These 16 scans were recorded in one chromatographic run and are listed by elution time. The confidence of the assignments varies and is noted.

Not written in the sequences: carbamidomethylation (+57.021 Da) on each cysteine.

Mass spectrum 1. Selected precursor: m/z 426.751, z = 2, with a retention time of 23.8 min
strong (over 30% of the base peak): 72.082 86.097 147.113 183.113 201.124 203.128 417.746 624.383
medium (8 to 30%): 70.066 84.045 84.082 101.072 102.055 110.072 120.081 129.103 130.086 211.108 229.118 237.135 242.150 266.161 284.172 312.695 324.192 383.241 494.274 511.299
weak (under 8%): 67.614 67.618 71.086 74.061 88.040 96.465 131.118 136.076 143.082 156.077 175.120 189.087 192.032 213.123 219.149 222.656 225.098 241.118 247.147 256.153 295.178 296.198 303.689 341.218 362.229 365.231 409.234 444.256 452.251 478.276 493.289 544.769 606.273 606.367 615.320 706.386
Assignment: EVLQVHK [99%]
Elemental formula: C38H65N11O11
Calculated monoisotopic mass: 851.4865 Da
Measured neutral mass: 851.487 Da
Order not fixed by the main ion series: none
Ion assignments: 72.082 [immonium V]; 84.045 [immonium E-H2O]; 84.082 [immonium K-NH3]; 86.097 [immonium L/I]; 101.072 [immonium Q]; 102.055 [a1]; 110.072 [immonium H]; 129.103 [y1-H2O]; 130.086 [y1-NH3]; 147.113 [y1]; 201.124 [a2]; 211.108 [b2-H2O]; 229.118 [b2]; 237.135 [internal VH]; 242.150 [internal LQ]; 256.153 [y4(2+)]; 266.161 [y2-H2O]; 284.172 [y2]; 312.695 [y5(2+)]; 324.192 [b3-H2O]; 341.218 [internal VLQ]; 362.229 [y6(2+)]; 365.231 [y3-H2O]; 383.241 [y3]; 417.746 [precursor-H2O(2+)]; 452.251 [b4-H2O]; 478.276 [internal LQVH]; 493.289 [y4-H2O]; 494.274 [y4-NH3]; 511.299 [y4]; 624.383 [y5]; 706.386 [b6]

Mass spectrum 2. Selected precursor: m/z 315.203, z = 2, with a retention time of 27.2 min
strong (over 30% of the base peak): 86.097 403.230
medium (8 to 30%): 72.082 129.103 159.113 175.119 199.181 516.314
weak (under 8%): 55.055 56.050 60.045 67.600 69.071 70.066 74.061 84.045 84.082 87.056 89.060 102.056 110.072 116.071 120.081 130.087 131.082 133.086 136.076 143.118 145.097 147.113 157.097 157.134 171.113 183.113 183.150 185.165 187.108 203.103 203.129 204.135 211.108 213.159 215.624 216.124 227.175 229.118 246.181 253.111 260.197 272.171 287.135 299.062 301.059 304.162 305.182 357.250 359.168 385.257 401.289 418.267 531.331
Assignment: LLAAGGK [75%]
Measured neutral mass: 628.391 Da
Ion assignments: 84.082 [immonium K-NH3]; 86.097 [immonium L/I]; 129.103 [y1-H2O]; 130.087 [y1-NH3]; 147.113 [y1]; 187.108 [y2-NH3]; 199.181 [a2]; 204.135 [y2]; 227.175 [b2]; 403.230 [y5]; 516.314 [y6]

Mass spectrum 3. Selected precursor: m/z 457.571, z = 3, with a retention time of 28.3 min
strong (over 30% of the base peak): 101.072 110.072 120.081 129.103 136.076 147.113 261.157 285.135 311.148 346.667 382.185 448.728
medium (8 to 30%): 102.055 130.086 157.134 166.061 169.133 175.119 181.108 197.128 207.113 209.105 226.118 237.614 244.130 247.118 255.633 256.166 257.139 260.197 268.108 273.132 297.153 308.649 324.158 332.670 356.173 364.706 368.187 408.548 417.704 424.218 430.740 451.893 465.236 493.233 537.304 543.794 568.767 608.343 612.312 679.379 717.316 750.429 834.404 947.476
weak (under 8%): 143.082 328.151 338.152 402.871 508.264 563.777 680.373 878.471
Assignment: FHAHQAAALYNK [99%]
Elemental formula: C63H91N19O16
Calculated monoisotopic mass: 1369.6891 Da
Measured neutral mass: 1369.691 Da
Order not fixed by the main ion series: none
Ion assignments: 101.072 [immonium Q]; 110.072 [immonium H]; 120.081 [immonium F]; 129.103 [y1-H2O]; 130.086 [y1-NH3]; 136.076 [immonium Y]; 143.082 [internal AA]; 147.113 [y1]; 181.108 [internal HA-CO]; 209.105 [internal HA]; 244.130 [y2-NH3]; 247.118 [b4(2+)]; 256.166 [internal AAL]; 257.139 [a2]; 261.157 [y2]; 285.135 [b2]; 311.148 [b5(2+)]; 338.152 [b6-NH3(2+)]; 346.667 [b6(2+)]; 356.173 [b3]; 382.185 [b7(2+)]; 408.548 [y11(3+)]; 417.704 [b8(2+)]; 424.218 [y3]; 451.893 [precursor-NH3(3+)]; 465.236 [b9-H2O(2+)]; 493.233 [b4]; 508.264 [y9(2+)]; 537.304 [y4]; 543.794 [y10(2+)]; 608.343 [y5]; 612.312 [y11(2+)]; 679.379 [y6]; 750.429 [y7]; 834.404 [b8]; 878.471 [y8]; 947.476 [b9]

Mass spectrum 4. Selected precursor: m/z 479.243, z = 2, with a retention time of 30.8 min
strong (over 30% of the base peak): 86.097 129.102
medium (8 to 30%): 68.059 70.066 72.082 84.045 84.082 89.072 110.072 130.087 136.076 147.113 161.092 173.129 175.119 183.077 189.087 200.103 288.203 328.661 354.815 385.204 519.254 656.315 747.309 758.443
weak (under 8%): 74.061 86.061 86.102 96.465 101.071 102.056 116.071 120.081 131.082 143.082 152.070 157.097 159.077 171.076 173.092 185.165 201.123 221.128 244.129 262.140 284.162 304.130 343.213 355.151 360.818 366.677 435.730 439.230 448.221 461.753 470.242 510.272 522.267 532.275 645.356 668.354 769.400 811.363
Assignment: STLHAWDK [99%]
Elemental formula: C43H64N12O13
Calculated monoisotopic mass: 956.4716 Da
Measured neutral mass: 956.471 Da
Order not fixed by the main ion series: none
Ion assignments: 74.061 [immonium T]; 84.082 [immonium K-NH3]; 86.097 [immonium L/I]; 110.072 [immonium H]; 129.102 [y1-H2O]; 130.087 [y1-NH3]; 147.113 [y1]; 161.092 [a2]; 171.076 [b2-H2O]; 189.087 [b2]; 244.129 [y2-H2O]; 262.140 [y2]; 284.162 [b3-H2O]; 328.661 [y5(2+)]; 385.204 [y6(2+)]; 435.730 [y7(2+)]; 439.230 [b4]; 448.221 [y3]; 470.242 [precursor-H2O(2+)]; 510.272 [b5]; 519.254 [y4]; 656.315 [y5]; 769.400 [y6]

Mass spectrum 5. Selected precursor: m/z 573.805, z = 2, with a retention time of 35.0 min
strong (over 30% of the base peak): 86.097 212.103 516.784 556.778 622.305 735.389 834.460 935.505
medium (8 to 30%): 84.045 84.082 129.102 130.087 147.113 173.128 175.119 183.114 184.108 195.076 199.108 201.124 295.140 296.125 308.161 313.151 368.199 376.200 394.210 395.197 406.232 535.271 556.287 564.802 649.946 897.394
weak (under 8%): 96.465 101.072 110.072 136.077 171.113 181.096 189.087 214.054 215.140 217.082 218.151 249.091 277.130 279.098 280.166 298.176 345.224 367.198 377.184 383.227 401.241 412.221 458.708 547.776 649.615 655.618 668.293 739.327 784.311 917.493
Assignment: NPTVISESTAK [99%]
Elemental formula: C48H83N13O19
Calculated monoisotopic mass: 1145.5928 Da
Measured neutral mass: 1145.595 Da
Order not fixed by the main ion series: S8-T9
Ion assignments: 84.045 [immonium E-H2O]; 84.082 [immonium K-NH3]; 86.097 [immonium L/I]; 129.102 [y1-H2O]; 130.087 [y1-NH3]; 147.113 [y1]; 171.113 [internal PT-CO]; 181.096 [internal PT-H2O]; 184.108 [a2]; 189.087 [internal ST]; 195.076 [b2-NH3]; 199.108 [internal PT]; 201.124 [y2-NH3]; 212.103 [b2]; 217.082 [internal SE]; 218.151 [y2]; 280.166 [internal PTV-H2O]; 295.140 [b3-H2O]; 296.125 [b3-NH3]; 298.176 [internal PTV]; 313.151 [b3]; 368.199 [y7(2+)]; 394.210 [b4-H2O]; 395.197 [b4-NH3]; 401.241 [internal TVIS]; 406.232 [y4]; 412.221 [b4]; 516.784 [y10(2+)]; 535.271 [y5]; 564.802 [precursor-H2O(2+)]; 622.305 [y6]; 735.389 [y7]; 834.460 [y8]; 917.493 [y9-H2O]; 935.505 [y9]

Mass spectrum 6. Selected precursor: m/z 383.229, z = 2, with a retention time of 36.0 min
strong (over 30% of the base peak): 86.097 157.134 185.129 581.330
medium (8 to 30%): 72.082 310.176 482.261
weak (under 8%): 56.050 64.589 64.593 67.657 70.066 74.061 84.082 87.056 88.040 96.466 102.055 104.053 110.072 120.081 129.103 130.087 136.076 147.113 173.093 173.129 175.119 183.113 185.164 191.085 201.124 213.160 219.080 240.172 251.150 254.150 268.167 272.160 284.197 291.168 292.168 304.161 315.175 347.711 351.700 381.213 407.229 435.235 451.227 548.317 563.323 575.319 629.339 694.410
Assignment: AIVTAYK [99%]
Elemental formula: C36H60N8O10
Calculated monoisotopic mass: 764.4432 Da
Measured neutral mass: 764.443 Da
Order not fixed by the main ion series: none
Ion assignments: 72.082 [immonium V]; 74.061 [immonium T]; 84.082 [immonium K-NH3]; 86.097 [immonium L/I]; 129.103 [y1-H2O]; 130.087 [y1-NH3]; 136.076 [immonium Y]; 147.113 [y1]; 157.134 [a2]; 173.093 [internal TA]; 173.129 [internal VT-CO]; 183.113 [internal VT-H2O]; 185.129 [b2]; 185.164 [internal IV-CO]; 201.124 [internal VT]; 213.160 [internal IV]; 254.150 [internal VTA-H2O]; 272.160 [internal VTA]; 284.197 [b3]; 291.168 [y5(2+)]; 292.168 [y2-H2O]; 310.176 [y2]; 347.711 [y6(2+)]; 381.213 [y3]; 482.261 [y4]; 563.323 [y5-H2O]; 581.330 [y5]; 694.410 [y6]

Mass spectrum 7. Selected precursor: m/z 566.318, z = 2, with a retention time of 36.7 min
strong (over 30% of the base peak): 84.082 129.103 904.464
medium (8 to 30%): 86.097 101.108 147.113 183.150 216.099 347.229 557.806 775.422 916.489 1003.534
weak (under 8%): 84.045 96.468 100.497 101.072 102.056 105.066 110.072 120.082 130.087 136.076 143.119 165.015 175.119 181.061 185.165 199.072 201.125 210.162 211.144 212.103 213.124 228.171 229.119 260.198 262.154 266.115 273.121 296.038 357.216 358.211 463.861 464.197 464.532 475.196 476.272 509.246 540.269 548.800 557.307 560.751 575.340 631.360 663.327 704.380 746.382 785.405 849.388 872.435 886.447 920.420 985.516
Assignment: KVEAEVESLK [99%]
Elemental formula: C49H86N12O18
Calculated monoisotopic mass: 1130.6183 Da
Measured neutral mass: 1130.621 Da
Order not fixed by the main ion series: none
Ion assignments: 84.045 [immonium E-H2O]; 84.082 [immonium K-NH3]; 86.097 [immonium L/I]; 101.108 [a1]; 102.056 [immonium E]; 129.103 [y1-H2O]; 130.087 [y1-NH3]; 147.113 [y1]; 201.125 [internal SL]; 210.162 [b2-H2O]; 211.144 [b2-NH3]; 228.171 [b2]; 229.119 [internal VE]; 260.198 [y2]; 347.229 [y3]; 357.216 [b3]; 476.272 [y4]; 540.269 [b5-NH3]; 557.307 [precursor-H2O(2+)]; 557.806 [precursor-NH3(2+)]; 575.340 [y5]; 704.380 [y6]; 775.422 [y7]; 785.405 [b7]; 872.435 [b8]; 886.447 [y8-H2O]; 904.464 [y8]; 985.516 [b9]; 1003.534 [y9]

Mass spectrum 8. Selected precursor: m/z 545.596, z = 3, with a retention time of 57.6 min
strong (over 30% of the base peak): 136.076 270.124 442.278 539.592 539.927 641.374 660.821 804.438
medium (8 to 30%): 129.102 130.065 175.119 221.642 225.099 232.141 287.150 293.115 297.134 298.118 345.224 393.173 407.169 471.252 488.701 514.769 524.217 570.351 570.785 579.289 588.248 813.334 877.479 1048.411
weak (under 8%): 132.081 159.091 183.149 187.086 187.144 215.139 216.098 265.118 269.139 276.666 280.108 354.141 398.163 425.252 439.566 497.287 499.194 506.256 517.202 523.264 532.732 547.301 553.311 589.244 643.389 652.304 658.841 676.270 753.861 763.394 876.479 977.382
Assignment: QWYESHYAQPIGR [99%]
Elemental formula: C75H103N21O21
Calculated monoisotopic mass: 1633.7637 Da
Measured neutral mass: 1633.766 Da
Order not fixed by the main ion series: A8-Q9
Ion assignments: 136.076 [immonium Y]; 159.091 [immonium W]; 175.119 [y1]; 221.642 [y4(2+)]; 225.099 [internal SH]; 232.141 [y2]; 265.118 [internal YE-CO]; 287.150 [a2]; 293.115 [internal YE]; 297.134 [b2-H2O]; 298.118 [b2-NH3]; 345.224 [y3]; 354.141 [internal ESH]; 407.169 [b6-H2O(2+)]; 425.252 [y4-NH3]; 442.278 [y4]; 471.252 [y8(2+)]; 488.701 [b7-H2O(2+)]; 506.256 [y9-NH3(2+)]; 514.769 [y9(2+)]; 517.202 [internal YESH]; 524.217 [b8-H2O(2+)]; 539.592 [precursor-H2O(3+)]; 539.927 [precursor-H2O(3+) 13C]; 553.311 [y5-NH3]; 579.289 [y10(2+)]; 588.248 [b9-H2O(2+)]; 589.244 [b4-H2O]; 641.374 [y6]; 652.304 [y11-NH3(2+)]; 660.821 [y11(2+)]; 676.270 [b5-H2O]; 753.861 [y12(2+)]; 804.438 [y7]; 813.334 [b6-H2O]; 977.382 [b7-NH3]; 1048.411 [b8-NH3]

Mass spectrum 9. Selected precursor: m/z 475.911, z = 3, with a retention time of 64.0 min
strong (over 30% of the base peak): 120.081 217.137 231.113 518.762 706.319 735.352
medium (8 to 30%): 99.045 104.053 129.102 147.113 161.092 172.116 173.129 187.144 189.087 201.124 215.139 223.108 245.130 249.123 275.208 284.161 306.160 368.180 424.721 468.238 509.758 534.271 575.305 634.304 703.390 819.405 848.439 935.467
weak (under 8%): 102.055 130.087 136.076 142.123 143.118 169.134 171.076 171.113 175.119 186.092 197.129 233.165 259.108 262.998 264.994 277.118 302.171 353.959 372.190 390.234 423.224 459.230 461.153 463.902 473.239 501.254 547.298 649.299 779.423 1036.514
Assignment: EFLTSLTDEDKK [99%]
Elemental formula: C62H100N14O24
Calculated monoisotopic mass: 1424.7035 Da
Measured neutral mass: 1424.711 Da
Order not fixed by the main ion series: E1-F2, D8-E9
Ion assignments: 102.055 [a1]; 120.081 [immonium F]; 129.102 [y1-H2O]; 130.087 [y1-NH3]; 147.113 [y1]; 249.123 [a2]; 259.108 [b2-H2O]; 275.208 [y2]; 277.118 [b2]; 284.161 [internal LTS-H2O]; 302.171 [internal LTS]; 368.180 [y6(2+)]; 372.190 [b3-H2O]; 390.234 [y3]; 424.721 [y7(2+)]; 459.230 [y8-H2O(2+)]; 461.153 [internal TDED]; 468.238 [y8(2+)]; 473.239 [b4-H2O]; 509.758 [y9-H2O(2+)]; 518.762 [y9(2+)]; 575.305 [y10(2+)]; 634.304 [y5]; 735.352 [y6]; 848.439 [y7]; 935.467 [y8]; 1036.514 [y9]

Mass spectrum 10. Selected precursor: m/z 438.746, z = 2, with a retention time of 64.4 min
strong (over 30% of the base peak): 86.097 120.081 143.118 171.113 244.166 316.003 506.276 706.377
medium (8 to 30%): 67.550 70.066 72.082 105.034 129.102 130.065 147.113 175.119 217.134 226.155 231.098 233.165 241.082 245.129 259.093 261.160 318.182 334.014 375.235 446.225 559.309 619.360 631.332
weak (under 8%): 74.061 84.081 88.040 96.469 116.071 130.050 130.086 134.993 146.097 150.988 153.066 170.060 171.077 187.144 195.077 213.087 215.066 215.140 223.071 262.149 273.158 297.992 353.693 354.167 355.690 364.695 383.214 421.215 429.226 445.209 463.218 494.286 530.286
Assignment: GLFLSDPK [95%]
Elemental formula: C41H65N9O12
Calculated monoisotopic mass: 875.4753 Da
Measured neutral mass: 875.477 Da
Order not fixed by the main ion series: G1-L2, S5-D6
Ion assignments: 70.066 [immonium P]; 84.081 [immonium K-NH3]; 86.097 [immonium L/I]; 88.040 [immonium D]; 120.081 [immonium F]; 129.102 [y1-H2O]; 130.086 [y1-NH3]; 143.118 [a2]; 147.113 [y1]; 171.113 [b2]; 213.087 [internal DP]; 226.155 [y2-H2O]; 233.165 [internal LF-CO]; 244.166 [y2]; 261.160 [internal LF]; 318.182 [b3]; 353.693 [y6(2+)]; 446.225 [y4]; 463.218 [internal FLSD]; 559.309 [y5]; 706.377 [y6]

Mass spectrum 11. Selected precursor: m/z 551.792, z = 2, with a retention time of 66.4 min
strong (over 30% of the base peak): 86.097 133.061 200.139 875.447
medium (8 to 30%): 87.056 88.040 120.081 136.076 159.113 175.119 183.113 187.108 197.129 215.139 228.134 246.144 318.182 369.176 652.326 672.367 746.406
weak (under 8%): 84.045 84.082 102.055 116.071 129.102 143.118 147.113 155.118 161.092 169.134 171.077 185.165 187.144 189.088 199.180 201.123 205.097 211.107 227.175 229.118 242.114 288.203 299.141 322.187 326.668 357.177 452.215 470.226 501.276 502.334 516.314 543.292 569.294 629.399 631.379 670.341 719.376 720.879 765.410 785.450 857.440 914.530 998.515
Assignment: NLEDETLLR [99%]
Elemental formula: C46H79N13O18
Calculated monoisotopic mass: 1101.5666 Da
Measured neutral mass: 1101.569 Da
Order not fixed by the main ion series: N1-L2, T6-L7
Ion assignments: 84.045 [immonium E-H2O]; 86.097 [immonium L/I]; 87.056 [a1]; 88.040 [immonium D]; 102.055 [immonium E]; 175.119 [y1]; 187.144 [internal TL-CO]; 197.129 [internal TL-H2O]; 199.180 [internal LL-CO]; 200.139 [a2]; 211.107 [b2-NH3]; 215.139 [internal TL]; 227.175 [internal LL]; 228.134 [b2]; 288.203 [y2]; 357.177 [b3]; 502.334 [y4]; 631.379 [y5]; 746.406 [y6]; 857.440 [y7-H2O]; 875.447 [y7]

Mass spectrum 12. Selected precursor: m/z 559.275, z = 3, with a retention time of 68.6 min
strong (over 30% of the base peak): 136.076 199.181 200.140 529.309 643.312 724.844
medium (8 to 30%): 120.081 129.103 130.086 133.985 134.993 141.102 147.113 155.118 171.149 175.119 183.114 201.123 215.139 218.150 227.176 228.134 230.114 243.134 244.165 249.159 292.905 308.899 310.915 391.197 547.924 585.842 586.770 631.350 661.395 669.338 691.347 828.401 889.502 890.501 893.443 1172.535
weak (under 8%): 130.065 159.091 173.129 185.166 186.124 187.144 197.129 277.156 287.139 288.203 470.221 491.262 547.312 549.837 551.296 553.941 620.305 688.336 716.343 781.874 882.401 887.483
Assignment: NLYLDTQHAESWAK [99%]
Elemental formula: C75H110N20O24
Calculated monoisotopic mass: 1674.8002 Da
Measured neutral mass: 1674.803 Da
Order not fixed by the main ion series: N1-L2, D5-Q7, S11-W12
Ion assignments: 129.103 [y1-H2O]; 130.086 [y1-NH3]; 136.076 [immonium Y]; 147.113 [y1]; 159.091 [immonium W]; 200.140 [a2]; 201.123 [y2-NH3]; 218.150 [y2]; 228.134 [b2]; 230.114 [internal TQ]; 249.159 [internal LY-CO]; 277.156 [internal LY]; 391.197 [b3]; 470.221 [y8-NH3(2+)]; 491.262 [y4]; 586.770 [y10(2+)]; 620.305 [y5]; 643.312 [y11(2+)]; 691.347 [y6]; 724.844 [y12(2+)]; 828.401 [y7]; 1172.535 [y10]

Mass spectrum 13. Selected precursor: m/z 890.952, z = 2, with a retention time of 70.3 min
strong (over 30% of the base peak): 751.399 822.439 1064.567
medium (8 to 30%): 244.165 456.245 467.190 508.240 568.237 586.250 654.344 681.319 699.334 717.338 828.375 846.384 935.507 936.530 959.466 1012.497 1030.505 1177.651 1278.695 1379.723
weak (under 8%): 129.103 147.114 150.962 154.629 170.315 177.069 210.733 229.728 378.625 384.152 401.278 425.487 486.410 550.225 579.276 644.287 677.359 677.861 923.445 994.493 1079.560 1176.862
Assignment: EGGGTTTLEIAPPTPDPK [99%]
Elemental formula: C77H125N19O29
Calculated monoisotopic mass: 1779.8891 Da
Measured neutral mass: 1779.889 Da
Order not fixed by the main ion series: E1-T5, P13-T14, P15-D16
Ion assignments: 129.103 [y1-H2O]; 147.114 [y1]; 244.165 [y2]; 384.152 [b5-H2O]; 456.245 [y4]; 508.240 [internal PPTPD]; 586.250 [b7-H2O]; 654.344 [y6]; 699.334 [b8-H2O]; 717.338 [b8]; 751.399 [y7]; 822.439 [y8]; 828.375 [b9-H2O]; 846.384 [b9]; 935.507 [y9]; 959.466 [b10]; 1012.497 [b11-H2O]; 1030.505 [b11]; 1064.567 [y10]; 1177.651 [y11]; 1278.695 [y12]; 1379.723 [y13]

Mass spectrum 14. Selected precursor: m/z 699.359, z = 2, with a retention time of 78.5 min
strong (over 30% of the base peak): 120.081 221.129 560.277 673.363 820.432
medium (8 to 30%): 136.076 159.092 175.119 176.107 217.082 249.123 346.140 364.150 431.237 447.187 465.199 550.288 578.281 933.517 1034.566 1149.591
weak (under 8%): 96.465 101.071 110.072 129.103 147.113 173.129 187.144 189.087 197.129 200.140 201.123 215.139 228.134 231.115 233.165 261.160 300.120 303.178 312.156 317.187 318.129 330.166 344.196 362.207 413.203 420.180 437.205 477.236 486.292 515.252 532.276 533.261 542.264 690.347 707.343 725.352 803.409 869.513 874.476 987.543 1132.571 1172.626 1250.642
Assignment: FTDTLFIEQQR [99%]
Elemental formula: C63H96N16O20
Calculated monoisotopic mass: 1396.6987 Da
Measured neutral mass: 1396.703 Da
Order not fixed by the main ion series: none
Ion assignments: 101.071 [immonium Q]; 120.081 [immonium F]; 175.119 [y1]; 187.144 [internal TL-CO]; 189.087 [internal TD-CO]; 197.129 [internal TL-H2O]; 215.139 [internal TL]; 217.082 [internal TD]; 221.129 [a2]; 231.115 [b2-H2O]; 233.165 [internal LF-CO]; 249.123 [b2]; 261.160 [internal LF]; 300.120 [internal TDT-H2O]; 303.178 [y2]; 312.156 [internal DTL-H2O]; 318.129 [internal TDT]; 330.166 [internal DTL]; 344.196 [internal TLF-H2O]; 346.140 [b3-H2O]; 362.207 [internal TLF]; 364.150 [b3]; 431.237 [y3]; 437.205 [a4]; 447.187 [b4-H2O]; 465.199 [b4]; 477.236 [internal DTLF]; 542.264 [y4-H2O]; 550.288 [a5]; 560.277 [y4]; 578.281 [b5]; 673.363 [y5]; 690.347 [precursor-H2O(2+)]; 707.343 [b6-H2O]; 725.352 [b6]; 803.409 [y6-NH3]; 820.432 [y6]; 933.517 [y7]; 1034.566 [y8]; 1132.571 [y9-NH3]; 1149.591 [y9]; 1250.642 [y10]

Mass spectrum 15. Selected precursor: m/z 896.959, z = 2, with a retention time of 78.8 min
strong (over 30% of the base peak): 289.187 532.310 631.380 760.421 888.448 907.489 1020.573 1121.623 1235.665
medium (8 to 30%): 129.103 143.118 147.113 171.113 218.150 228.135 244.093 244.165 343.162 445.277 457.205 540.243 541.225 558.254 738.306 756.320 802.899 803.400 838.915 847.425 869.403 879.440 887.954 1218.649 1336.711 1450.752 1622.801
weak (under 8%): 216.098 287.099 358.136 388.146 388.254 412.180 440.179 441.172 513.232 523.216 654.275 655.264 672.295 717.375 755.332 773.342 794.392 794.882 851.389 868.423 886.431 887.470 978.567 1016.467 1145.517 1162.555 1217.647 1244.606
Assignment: VAGDNTNTLFEVSGVAAK [99%]
Elemental formula: C77H125N21O28
Calculated monoisotopic mass: 1791.9003 Da
Measured neutral mass: 1791.903 Da
Order not fixed by the main ion series: none
Ion assignments: 129.103 [y1-H2O]; 143.118 [a2]; 147.113 [y1]; 171.113 [b2]; 216.098 [internal NT]; 218.150 [y2]; 228.135 [b3]; 244.093 [internal AGD]; 287.099 [internal GDN]; 289.187 [y3]; 343.162 [b4]; 358.136 [internal AGDN]; 388.146 [internal GDNT]; 388.254 [y4]; 440.179 [b5-NH3]; 445.277 [y5]; 457.205 [b5]; 532.310 [y6]; 540.243 [b6-H2O]; 541.225 [b6-NH3]; 558.254 [b6]; 631.380 [y7]; 655.264 [b7-NH3]; 672.295 [b7]; 717.375 [y14-NH3(2+)]; 755.332 [b8-H2O]; 756.320 [b8-NH3]; 760.421 [y8]; 773.342 [b8]; 802.899 [y16-H2O(2+)]; 803.400 [y16-H2O(2+) 13C]; 838.915 [y17-NH3(2+)]; 847.425 [y17(2+)]; 868.423 [b9-H2O]; 869.403 [b9-NH3]; 886.431 [b9]; 887.954 [precursor-H2O(2+)]; 888.448 [precursor-NH3(2+)]; 907.489 [y9]; 1016.467 [b10-NH3]; 1020.573 [y10]; 1121.623 [y11]; 1145.517 [b11-NH3]; 1217.647 [y12-H2O]; 1218.649 [y12-NH3]; 1235.665 [y12]; 1336.711 [y13]; 1450.752 [y14]; 1622.801 [y16]

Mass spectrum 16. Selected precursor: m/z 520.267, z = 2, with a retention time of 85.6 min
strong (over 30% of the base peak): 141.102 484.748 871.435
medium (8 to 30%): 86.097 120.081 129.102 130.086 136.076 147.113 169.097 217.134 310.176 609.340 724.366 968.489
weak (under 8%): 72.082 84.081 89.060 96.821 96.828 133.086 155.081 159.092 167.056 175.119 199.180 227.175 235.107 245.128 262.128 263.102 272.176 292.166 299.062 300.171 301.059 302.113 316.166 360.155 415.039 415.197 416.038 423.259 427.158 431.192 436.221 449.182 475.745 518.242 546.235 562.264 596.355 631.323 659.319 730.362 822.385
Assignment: APFDWLYK [99%]
Elemental formula: C53H70N10O12
Calculated monoisotopic mass: 1038.5175 Da
Measured neutral mass: 1038.519 Da
Order not fixed by the main ion series: none
Ion assignments: 84.081 [immonium K-NH3]; 86.097 [immonium L/I]; 120.081 [immonium F]; 129.102 [y1-H2O]; 130.086 [y1-NH3]; 136.076 [immonium Y]; 141.102 [a2]; 147.113 [y1]; 159.092 [immonium W]; 169.097 [b2]; 217.134 [internal PF-CO]; 235.107 [internal FD-CO]; 245.128 [internal PF]; 263.102 [internal FD]; 272.176 [internal WL-CO]; 292.166 [y2-H2O]; 300.171 [internal WL]; 302.113 [internal DW]; 310.176 [y2]; 316.166 [b3]; 360.155 [internal PFD]; 415.197 [internal DWL]; 423.259 [y3]; 431.192 [b4]; 436.221 [y6(2+)]; 449.182 [internal FDW]; 475.745 [y7-H2O(2+)]; 484.748 [y7(2+)]; 546.235 [internal PFDW]; 562.264 [internal FDWL]; 609.340 [y4]; 659.319 [internal PFDWL]; 724.366 [y5]; 730.362 [b6]; 822.385 [internal PFDWLY]; 871.435 [y6]; 968.489 [y7]

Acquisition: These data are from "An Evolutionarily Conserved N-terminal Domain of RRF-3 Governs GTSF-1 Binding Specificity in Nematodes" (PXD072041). Organisms in this study: Caenorhabditis briggsae and Pristionchus pacificus. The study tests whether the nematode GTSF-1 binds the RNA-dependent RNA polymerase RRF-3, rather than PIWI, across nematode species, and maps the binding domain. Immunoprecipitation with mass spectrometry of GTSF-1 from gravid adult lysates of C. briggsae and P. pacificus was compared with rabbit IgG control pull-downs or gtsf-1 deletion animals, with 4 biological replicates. Proteins were digested with trypsin. Spectra from Q Exactive Plus, fragmentation method HCD.